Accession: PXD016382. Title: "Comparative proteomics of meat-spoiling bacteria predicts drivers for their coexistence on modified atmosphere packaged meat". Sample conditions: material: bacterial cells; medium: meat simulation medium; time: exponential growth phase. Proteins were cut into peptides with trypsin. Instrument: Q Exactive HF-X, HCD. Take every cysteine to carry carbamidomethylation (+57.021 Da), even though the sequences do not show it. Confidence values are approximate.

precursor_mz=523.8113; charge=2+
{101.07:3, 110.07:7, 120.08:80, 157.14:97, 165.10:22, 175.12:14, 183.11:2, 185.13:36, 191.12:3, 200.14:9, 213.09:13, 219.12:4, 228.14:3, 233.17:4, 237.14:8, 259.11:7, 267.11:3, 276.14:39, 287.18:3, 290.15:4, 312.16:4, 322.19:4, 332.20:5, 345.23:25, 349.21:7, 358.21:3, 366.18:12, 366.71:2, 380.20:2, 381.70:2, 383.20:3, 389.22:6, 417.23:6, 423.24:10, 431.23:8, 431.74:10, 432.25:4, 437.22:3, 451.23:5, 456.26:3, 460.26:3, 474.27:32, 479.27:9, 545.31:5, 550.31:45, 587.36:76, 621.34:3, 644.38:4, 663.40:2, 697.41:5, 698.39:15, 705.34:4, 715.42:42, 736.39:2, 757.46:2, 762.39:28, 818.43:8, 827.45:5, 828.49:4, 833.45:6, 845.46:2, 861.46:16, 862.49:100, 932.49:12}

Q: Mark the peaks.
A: y7 = 862.49, a2 = 157.14, Imm-F = 120.08, y5 = 587.36, y6 = 715.42, int. FQ = 276.14, b2 = 185.13, y4 = 474.27, y3 = 345.23, y6-17 = 698.39, y1 = 175.12, y7^2 = 431.74, y7-17^2 = 423.24, y6-18^2 = 349.21, int. IFQ = 389.22, y6-18 = 697.41, b3 = 332.20, b4 = 460.26, Imm-Q = 101.07, y4-18 = 456.26, y6^2 = 358.21, y7-17 = 845.46

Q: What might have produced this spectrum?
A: AIFQLEGLR - 99%

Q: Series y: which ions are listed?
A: y1, y3, y4, y5, y6 and y7.

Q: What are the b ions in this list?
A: b2, b3 and b4.

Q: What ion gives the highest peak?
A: Ion: y7. m/z: 862.49. Corresponds to the last 7 residues (FQLEGLR), charge 1+.

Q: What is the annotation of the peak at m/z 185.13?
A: The annotation at m/z 185.13 is b2, which stands for the first 2 residues (AI), charge 1+.